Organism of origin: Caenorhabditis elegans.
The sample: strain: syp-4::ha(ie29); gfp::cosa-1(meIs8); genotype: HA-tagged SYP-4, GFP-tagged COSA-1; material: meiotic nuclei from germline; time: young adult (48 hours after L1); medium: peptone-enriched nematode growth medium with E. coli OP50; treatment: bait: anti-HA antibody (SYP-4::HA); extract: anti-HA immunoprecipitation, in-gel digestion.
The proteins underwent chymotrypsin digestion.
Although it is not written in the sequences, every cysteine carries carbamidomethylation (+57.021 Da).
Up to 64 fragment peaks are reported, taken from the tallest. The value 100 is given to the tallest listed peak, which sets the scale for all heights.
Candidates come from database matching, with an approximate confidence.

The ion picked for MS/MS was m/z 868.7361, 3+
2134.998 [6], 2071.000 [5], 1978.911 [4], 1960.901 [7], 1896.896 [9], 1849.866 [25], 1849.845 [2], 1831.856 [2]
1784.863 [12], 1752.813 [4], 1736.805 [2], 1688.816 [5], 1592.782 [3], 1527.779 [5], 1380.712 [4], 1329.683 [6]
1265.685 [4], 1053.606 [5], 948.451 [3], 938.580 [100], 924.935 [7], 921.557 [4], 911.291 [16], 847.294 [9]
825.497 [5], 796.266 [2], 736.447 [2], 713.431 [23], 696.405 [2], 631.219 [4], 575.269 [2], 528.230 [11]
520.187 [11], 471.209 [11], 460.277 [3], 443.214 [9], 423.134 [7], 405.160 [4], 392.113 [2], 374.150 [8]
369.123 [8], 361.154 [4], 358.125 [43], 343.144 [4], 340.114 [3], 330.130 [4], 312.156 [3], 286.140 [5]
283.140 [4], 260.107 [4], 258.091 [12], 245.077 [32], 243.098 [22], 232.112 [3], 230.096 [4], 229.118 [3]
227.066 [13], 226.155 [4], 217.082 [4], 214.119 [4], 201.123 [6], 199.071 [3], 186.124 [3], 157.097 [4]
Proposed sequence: [Acetyl]-AEDIGVEPCFDM[Oxidation]EDPKPRKEAL
Confidence in the match: probable, 90%
Modifications: acetylation on the N-terminus and oxidation on M12
Formula: C111H174N28O40S2
Monoisotopic mass: 2603.1884 Da
Explained intensity: 71%
Order taken from the database: A1-E2, V6-E7, P8-D11, M12-E13, P15-K16, P17-R18, K19-L22
Annotated peaks:
2134.998 [6] "?", 2071.000 [5] "?", 1978.911 [4] "?", 1960.901 [7] "?", 1896.896 [9] "?", 1849.866 [25] "?", 1849.845 [2] "?", 1831.856 [2] "?"
1784.863 [12] "y15-CH4SO", 1752.813 [4] "?", 1736.805 [2] "?", 1688.816 [5] "?", 1592.782 [3] "?", 1527.779 [5] "y13-CH4SO", 1380.712 [4] "y12-CH4SO", 1329.683 [6] "y11"
1265.685 [4] "y11-CH4SO", 1053.606 [5] "y9", 948.451 [3] "?", 938.580 [100] "y8", 924.935 [7] "y15(2+)", 921.557 [4] "y8-NH3", 911.291 [16] "?", 847.294 [9] "?"
825.497 [5] "?", 796.266 [2] "internal PCFDM[Oxidation]E", 736.447 [2] "internal PKPRKE", 713.431 [23] "y6", 696.405 [2] "y6-NH3", 631.219 [4] "?", 575.269 [2] "?", 528.230 [11] "b5"
520.187 [11] "internal PCFD", 471.209 [11] "b4", 460.277 [3] "y4", 443.214 [9] "a4", 423.134 [7] "internal CFD", 405.160 [4] "internal PCF", 392.113 [2] "internal DM[Oxidation]E", 374.150 [8] "?"
369.123 [8] "?", 361.154 [4] "?", 358.125 [43] "b3", 343.144 [4] "?", 340.114 [3] "b3-H2O", 330.130 [4] "a3", 312.156 [3] "?", 286.140 [5] "internal DIG"
283.140 [4] "?", 260.107 [4] "?", 258.091 [12] "internal PC", 245.077 [32] "internal ED", 243.098 [22] "b2", 232.112 [3] "?", 230.096 [4] "internal PC-CO", 229.118 [3] "internal DI"
227.066 [13] "internal ED-H2O", 226.155 [4] "internal PK", 217.082 [4] "internal ED-CO", 214.119 [4] "?", 201.123 [6] "internal DI-CO", 199.071 [3] "?", 186.124 [3] "?", 157.097 [4] "internal GV"